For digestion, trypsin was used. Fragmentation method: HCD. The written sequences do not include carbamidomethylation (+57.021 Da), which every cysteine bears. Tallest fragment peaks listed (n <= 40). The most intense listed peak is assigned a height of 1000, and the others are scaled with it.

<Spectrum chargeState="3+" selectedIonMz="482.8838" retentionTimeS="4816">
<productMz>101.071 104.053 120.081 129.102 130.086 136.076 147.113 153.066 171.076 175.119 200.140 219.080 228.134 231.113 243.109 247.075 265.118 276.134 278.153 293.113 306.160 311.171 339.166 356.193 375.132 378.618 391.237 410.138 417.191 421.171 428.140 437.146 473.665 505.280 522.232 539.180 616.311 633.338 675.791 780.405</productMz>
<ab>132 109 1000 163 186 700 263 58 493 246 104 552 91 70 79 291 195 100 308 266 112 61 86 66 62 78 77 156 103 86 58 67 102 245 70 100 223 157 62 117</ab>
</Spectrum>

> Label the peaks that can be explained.
ion	m/z
Q immonium	101.071
M immonium	104.053
F immonium	120.081
y1-H2O	129.102
y1-NH3	130.086
Y immonium	136.076
y1	147.113
internal NI-CO	200.140
a2	219.080
internal NI	228.134
internal QN	243.109
b2	247.075
internal YE-CO	265.118
internal QF	276.134
y2	278.153
internal YE	293.113
internal QNI	356.193
y3	391.237
b3	410.138
internal YEQ	421.171
y4	505.280
b4	539.180
y5-NH3	616.311
y5	633.338
y6	780.405

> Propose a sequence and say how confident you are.
* DMYEQFQNIMK (prob. 99%)

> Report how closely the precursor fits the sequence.
m/z calculated: 482.8846. Resulting error: -1.6 ppm.

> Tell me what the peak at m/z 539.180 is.
m/z 539.180, ion b4, the first 4 residues (DMYE), charge 1+.

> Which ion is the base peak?
The annotation at m/z 120.081 is F immonium, which stands for the immonium ion of phenylalanine.